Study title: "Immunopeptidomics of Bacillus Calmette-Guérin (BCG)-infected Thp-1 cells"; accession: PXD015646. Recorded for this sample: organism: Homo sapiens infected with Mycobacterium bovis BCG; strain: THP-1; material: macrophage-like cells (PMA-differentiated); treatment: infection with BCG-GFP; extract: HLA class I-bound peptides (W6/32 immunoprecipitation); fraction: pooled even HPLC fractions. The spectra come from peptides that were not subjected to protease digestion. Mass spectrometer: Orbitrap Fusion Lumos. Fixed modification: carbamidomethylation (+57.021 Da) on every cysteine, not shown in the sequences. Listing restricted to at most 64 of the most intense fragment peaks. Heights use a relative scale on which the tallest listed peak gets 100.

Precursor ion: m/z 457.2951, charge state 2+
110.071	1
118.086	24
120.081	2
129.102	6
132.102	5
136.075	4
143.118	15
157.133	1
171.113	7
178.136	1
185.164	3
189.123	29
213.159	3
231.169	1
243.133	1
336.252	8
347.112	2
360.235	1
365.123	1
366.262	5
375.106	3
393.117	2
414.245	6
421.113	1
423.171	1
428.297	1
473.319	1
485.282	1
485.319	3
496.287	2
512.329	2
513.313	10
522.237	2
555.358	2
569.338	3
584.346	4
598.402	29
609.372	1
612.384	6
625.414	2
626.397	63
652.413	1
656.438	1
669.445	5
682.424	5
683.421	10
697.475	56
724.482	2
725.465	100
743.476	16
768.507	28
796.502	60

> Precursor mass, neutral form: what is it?
912.576 Da, calculated as (m/z − 1.00728) × 2.

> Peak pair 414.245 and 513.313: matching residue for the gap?
The match is valine (V): gap 99.068, residue mass 99.068.

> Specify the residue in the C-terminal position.
The residue is valine (V).

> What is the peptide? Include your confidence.
1. GLSRVLVAV (99%)

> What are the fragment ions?
y1 118.09, y2 189.12, y6 656.44, y7 743.48, b2 171.11, b4 414.25, b5 513.31, b6 626.40, b7 725.47, b8 796.50, b5-NH3 496.29, b6-NH3 609.37, a2 143.12, a5 485.32, a6 598.40, a7 697.48, a8 768.51, internal VL-CO 185.16, internal VL 213.16

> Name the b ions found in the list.
b2, b4, b5, b6, b7 and b8.

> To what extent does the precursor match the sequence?
The deviation from the calculated m/z of 457.2951 is 0.0 ppm.